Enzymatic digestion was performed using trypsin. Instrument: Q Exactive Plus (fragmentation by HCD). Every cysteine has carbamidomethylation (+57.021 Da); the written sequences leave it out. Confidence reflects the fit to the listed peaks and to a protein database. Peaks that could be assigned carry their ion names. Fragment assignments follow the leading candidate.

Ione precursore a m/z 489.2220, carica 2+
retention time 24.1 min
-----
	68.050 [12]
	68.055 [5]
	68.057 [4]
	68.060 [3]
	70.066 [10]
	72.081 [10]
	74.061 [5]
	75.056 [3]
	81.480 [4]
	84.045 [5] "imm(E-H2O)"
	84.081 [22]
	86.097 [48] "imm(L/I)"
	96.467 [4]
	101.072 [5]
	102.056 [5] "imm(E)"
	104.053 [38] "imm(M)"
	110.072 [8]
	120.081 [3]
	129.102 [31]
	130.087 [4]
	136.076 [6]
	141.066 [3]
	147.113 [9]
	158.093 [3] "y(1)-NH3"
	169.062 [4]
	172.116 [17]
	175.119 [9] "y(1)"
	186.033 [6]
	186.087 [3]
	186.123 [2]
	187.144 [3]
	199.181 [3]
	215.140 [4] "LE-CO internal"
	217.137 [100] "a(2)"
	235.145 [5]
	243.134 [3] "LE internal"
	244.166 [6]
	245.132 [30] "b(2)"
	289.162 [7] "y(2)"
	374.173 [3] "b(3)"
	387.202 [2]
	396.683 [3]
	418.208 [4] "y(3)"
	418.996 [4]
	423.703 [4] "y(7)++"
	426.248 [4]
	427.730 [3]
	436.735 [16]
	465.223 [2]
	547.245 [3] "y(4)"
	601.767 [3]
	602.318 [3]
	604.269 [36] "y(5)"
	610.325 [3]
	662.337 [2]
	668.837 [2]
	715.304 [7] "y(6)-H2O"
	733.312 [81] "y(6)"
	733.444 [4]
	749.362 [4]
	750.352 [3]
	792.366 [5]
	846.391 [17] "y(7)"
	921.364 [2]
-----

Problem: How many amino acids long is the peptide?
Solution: The peptide is 8 residues long.

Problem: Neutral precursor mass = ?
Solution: Evaluating 2 × (m/z − 1.00728) gives 976.429 Da.

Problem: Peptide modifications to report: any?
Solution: No modification to report.

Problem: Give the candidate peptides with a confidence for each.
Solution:
* MLEGEENR (confidence 0.99)

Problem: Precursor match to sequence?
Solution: m/z (calc) = 489.2215; error = +1.1 ppm.

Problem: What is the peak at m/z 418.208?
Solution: m/z 418.208 = y(3); the last 3 residues (ENR), charge 1+.

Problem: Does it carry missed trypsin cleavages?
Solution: Missed cleavages: none.

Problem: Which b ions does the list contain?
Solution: b2 and b3.